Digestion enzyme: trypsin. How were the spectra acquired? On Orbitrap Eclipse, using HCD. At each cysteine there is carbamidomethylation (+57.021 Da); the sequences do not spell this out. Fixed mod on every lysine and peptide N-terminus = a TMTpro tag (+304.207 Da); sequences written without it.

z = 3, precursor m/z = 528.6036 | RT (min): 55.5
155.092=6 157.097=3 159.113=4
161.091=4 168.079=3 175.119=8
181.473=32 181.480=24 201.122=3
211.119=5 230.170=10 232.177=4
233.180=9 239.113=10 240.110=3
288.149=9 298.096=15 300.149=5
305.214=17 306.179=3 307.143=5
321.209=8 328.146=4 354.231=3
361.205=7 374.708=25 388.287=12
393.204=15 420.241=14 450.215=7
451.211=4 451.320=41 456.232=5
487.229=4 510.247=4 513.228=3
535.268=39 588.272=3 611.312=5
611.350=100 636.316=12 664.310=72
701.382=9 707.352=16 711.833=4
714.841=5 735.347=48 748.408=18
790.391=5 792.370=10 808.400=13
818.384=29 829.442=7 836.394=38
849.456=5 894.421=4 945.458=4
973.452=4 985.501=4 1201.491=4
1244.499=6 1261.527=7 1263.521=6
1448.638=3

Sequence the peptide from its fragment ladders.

For the precursor at m/z 528.6036 in charge state 3+, the neutral mass is 1582.789 Da.

The y ladder begins at 19.018 (water plus a proton) and is read from the C-terminus:
y1 451.320: +432.302 = K(+304.21)
y2 611.350: +160.030 = C(+57.02)
y3 748.408: +137.058 = H
y4 849.456: +101.048 = T
How far from the last y ion to MH+? 734.34 = an unassigned stretch

Starting from a proton (1.007), the b series reads from the N-terminus:
b1 420.241: +419.234 = D with the terminal +304.21
b2 535.268: +115.027 = D
b3 664.310: +129.042 = E
b4 735.347: +71.037 = A
b5 836.394: +101.047 = T
b6 973.452: +137.058 = H
Going from the last b ion to the whole peptide (MH+ minus water): 592.33 = possibly C(+57.02) + K(+304.21)

Peptide matched to the spectrum: DDEATHCK, computed mass 1582.791 Da.

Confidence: confident
Fragment assignments: 211.119 int. TH-28; 239.113 int. TH; 298.096 int. HC; 305.214 whole tag; 306.179 y2^2+; 374.708 y3^2+; 420.241 b1; 451.320 y1; 487.229 b6^2+; 535.268 b2; 611.350 y2; 636.316 a3; 664.310 b3; 707.352 a4; 735.347 b4; 748.408 y3; 808.400 a5; 818.384 b5-18; 836.394 b5; 849.456 y4; 945.458 a6; 973.452 b6